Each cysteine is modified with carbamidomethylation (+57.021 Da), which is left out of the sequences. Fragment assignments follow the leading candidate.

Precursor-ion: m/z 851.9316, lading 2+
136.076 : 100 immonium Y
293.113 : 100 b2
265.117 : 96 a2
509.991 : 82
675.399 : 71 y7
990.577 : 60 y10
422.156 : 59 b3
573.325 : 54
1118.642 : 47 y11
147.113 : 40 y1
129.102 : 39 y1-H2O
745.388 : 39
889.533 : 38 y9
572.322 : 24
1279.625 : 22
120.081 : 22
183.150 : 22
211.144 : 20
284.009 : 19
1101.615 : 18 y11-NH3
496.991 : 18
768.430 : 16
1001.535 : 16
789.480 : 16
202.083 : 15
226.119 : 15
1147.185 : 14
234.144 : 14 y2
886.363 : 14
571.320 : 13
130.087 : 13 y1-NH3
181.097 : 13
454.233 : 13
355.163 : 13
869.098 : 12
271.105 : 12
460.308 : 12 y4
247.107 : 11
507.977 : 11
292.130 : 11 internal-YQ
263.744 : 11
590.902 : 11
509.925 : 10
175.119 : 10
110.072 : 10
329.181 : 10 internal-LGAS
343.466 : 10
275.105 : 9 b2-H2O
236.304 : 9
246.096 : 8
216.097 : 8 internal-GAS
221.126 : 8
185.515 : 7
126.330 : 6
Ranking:
  YEEYQTTLGASILSK (confidence 0.99)
PTMs: none
Elemental formula: C76H119N17O27
Theoretical neutral mass: 1701.8461 Da
Intensity explained: 54%
Organism: Homo sapiens
Measured neutral mass: 1701.849 Da

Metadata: Sample: Homo sapiens. The data were collected using HCD fragmentation.